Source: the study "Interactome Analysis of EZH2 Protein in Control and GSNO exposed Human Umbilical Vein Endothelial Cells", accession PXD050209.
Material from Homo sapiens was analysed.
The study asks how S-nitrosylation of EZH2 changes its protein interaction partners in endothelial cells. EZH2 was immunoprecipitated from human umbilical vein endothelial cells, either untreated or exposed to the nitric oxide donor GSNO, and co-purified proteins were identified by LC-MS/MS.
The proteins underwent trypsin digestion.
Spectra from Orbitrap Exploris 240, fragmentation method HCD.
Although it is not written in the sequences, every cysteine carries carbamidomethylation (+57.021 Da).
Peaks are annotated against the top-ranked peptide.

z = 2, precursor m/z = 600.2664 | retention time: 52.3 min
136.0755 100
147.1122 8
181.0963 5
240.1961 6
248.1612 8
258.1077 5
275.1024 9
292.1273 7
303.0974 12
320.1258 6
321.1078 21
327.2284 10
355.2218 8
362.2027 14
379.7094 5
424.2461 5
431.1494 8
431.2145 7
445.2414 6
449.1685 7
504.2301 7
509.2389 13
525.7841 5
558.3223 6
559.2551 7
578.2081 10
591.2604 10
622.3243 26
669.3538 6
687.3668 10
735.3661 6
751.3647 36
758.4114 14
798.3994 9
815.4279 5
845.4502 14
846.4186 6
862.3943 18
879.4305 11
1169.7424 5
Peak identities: 136.0755 [Imm-Y] | 147.1122 [y1+] | 248.1612 [y2+] | 258.1077 [QE internal] | 292.1273 [YQ internal] | 303.0974 [b2-H2O+] | 321.1078 [b2+] | 362.2027 [y3+] | 431.1494 [b3-H2O+] | 431.2145 [y7-H2O++] | 445.2414 [y4-CH4SO+] | 449.1685 [b3+] | 509.2389 [y4+] | 558.3223 [y5-CH4SO+] | 578.2081 [b4+] | 591.2604 [parent-H2O++] | 622.3243 [y5+] | 687.3668 [y6-CH4SO+] | 751.3647 [y6+] | 815.4279 [y7-CH4SO+] | 862.3943 [y7-NH3+] | 879.4305 [y7+]
ID: [+27.9949]-EYQELM[+15.9949]NTK
Chance of being right: 85%
Formula: C50H78N12O20S
Calculated mass: 1198.5176 Da
Precursor mass error: +0.5 ppm
Share of listed intensity explained: 72%
Backbone bonds with an ion: 7 of 8
Protein match: Keratin, type II cytoskeletal 5 (KRT5, P13647)
Precursor neutral mass: 1198.518 Da
Residues whose order the peaks leave open: E1-Y2